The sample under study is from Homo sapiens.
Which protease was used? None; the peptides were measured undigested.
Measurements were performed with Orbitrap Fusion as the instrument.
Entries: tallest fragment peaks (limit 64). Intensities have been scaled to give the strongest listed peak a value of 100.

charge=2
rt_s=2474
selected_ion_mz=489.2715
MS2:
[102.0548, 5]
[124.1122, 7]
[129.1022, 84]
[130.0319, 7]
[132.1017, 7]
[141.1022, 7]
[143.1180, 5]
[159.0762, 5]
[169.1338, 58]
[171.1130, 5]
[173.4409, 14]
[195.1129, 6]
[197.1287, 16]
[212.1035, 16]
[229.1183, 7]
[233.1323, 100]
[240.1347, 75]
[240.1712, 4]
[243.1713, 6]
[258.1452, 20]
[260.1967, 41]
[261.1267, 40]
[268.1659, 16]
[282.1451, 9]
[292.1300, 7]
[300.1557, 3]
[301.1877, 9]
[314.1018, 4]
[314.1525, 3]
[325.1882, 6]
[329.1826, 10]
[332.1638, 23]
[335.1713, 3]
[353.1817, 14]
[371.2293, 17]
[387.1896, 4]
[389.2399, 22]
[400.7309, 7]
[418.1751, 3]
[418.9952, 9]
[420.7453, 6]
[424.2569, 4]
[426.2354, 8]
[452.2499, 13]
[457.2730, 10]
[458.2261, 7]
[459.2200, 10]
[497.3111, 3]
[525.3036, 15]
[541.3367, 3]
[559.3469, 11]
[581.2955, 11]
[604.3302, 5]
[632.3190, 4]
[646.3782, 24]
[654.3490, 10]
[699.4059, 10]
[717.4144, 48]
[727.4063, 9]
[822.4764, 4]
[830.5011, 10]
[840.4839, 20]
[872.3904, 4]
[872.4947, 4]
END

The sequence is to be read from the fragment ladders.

For precursor m/z 489.2715 and charge 2+: neutral mass 976.528 Da.

Take water plus a proton (19.018) as the start and read the y series from the C-terminus:
y1 132.1017: +113.0839 = L/I
y2 260.1967: +128.0950 = K
y3 389.2399: +129.0432 = E
y5 559.3469: +170.1070 = possibly A + V, or G + L/I
y6 646.3782: +87.0313 = S
y7 717.4144: +71.0362 = A
y8 830.5011: +113.0867 = L/I
From the last y ion up to MH+: 147.03 = M(+15.99)

The b ladder begins at 1.007 (a proton) and is read from the N-terminus:
b2 261.1267: +260.1194 = possibly L/I + M(+15.99), or P + Y
b3 332.1638: +71.0371 = A

Sequence with mass gaps: M(+15.99)LAS[170.1070 Da]EKL. Each L may be isoleucine.

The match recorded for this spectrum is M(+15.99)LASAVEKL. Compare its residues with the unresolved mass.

170.1070 Da is AV, whose residues add up to 170.106.
The peptide's calculated mass is 976.526 Da.

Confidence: 0.99
Ion assignments: y1+ (132.1017), y2+ (260.1967), y3+ (389.2399), y5+ (559.3469), y6+ (646.3782), y7+ (717.4144), y8+ (830.5011), b2+ (261.1267), b3+ (332.1638), y2-NH3+ (243.1713), y3-H2O+ (371.2293), y5-H2O+ (541.3367), y7-H2O+ (699.4059), b2-CH4SO+ (197.1287), b3-CH4SO+ (268.1659), b3-H2O+ (314.1525), b5-CH4SO+ (426.2354), b6-CH4SO+ (525.3036), b7-CH4SO+ (654.3490), a2+ (233.1323), precursor-CH4SO++ (457.2730), int. SAV-H2O (240.1347), int. SAV (258.1452), int. AVE-H2O (282.1451), int. AVE (300.1557), int. ASAV (329.1826), int. SAVE (387.1896), Imm-E (102.0548)